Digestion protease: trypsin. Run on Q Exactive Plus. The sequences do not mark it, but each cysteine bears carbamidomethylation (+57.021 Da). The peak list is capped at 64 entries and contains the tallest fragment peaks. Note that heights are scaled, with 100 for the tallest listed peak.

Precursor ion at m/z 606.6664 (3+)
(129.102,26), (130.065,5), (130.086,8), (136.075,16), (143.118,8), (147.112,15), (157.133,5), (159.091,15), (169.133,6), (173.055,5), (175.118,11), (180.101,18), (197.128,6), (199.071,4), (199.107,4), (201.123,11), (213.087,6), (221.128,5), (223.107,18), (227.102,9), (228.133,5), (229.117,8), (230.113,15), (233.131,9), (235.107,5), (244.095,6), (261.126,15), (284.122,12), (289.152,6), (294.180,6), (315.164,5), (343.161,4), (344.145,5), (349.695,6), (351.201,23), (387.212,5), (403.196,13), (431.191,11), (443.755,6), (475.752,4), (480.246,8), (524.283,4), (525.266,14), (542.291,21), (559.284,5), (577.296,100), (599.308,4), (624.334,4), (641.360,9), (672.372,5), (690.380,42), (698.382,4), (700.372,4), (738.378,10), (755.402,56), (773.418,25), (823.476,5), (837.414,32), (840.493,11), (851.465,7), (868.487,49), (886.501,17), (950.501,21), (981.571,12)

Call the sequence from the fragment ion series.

Charge 3+ and m/z 606.6664 put the neutral mass of the precursor at 1816.977 Da.

y fragments, read from the C-terminus, starting with one water and one proton (19.018):
y1 147.112: +128.094 = K
y2 294.180: +147.068 = F
y3 351.201: +57.021 = G
y4 480.246: +129.045 = E
y5 577.296: +97.050 = P
y6 690.380: +113.084 = L/I
y7 837.414: +147.034 = M(+15.99)
y8 950.501: +113.087 = L/I
Going from the last y ion to the whole peptide (MH+): 867.48 = a gap of unknown composition

The b-ion series, read from the N-terminus, with a start of 1.007 (one proton):
b ion 315.164: +314.157 = perhaps K + W, or Q + W (order unknown)
b ion 542.291: +227.127 = perhaps A + R, or L/I + N, or Q + V (order unknown)
b ion 641.360: +99.069 = V
b ion 698.382: +57.022 = G
b ion 755.402: +57.020 = G
b ion 868.487: +113.085 = L/I
b ion 981.571: +113.084 = L/I

That gives <gap 314.157><gap 227.127>VGGLLM(ox)LPEGFK; these steps do not settle the rest. I and L are not distinguished.

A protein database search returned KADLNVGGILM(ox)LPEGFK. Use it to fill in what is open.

The gap of 314.157 is KAD, calculated 314.159.
The gap of 227.127 is LN, calculated 227.127.
Its calculated mass is 1816.976 Da, and the precursor gives 1816.977.

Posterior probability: 99%
Ion assignments:
129.102: y1-H2O+
130.086: y1-NH3+
147.112: y1+
199.107: int. PE-CO
201.123: int. DL-CO
227.102: int. PE
228.133: int. LN
229.117: int. DL
233.131: int. LM(ox)-CO
261.126: int. LM(ox)
284.122: int. PEG
289.152: y5++
294.180: y2+
315.164: b3+
343.161: int. DLN
349.695: b7++
351.201: y3+
431.191: int. PEGF
443.755: y8-CH4SO++
475.752: y8++
480.246: y4+
524.283: b5-H2O+
525.266: b5-NH3+
542.291: b5+
559.284: y5-H2O+
577.296: y5+
624.334: b6-NH3+
641.360: b6+
672.372: y6-H2O+
690.380: y6+
698.382: b7+
738.378: b8-NH3+
755.402: b8+
773.418: y7-CH4SO+
837.414: y7+
840.493: a9+
851.465: b9-NH3+
868.487: b9+
886.501: y8-CH4SO+
950.501: y8+
981.571: b10+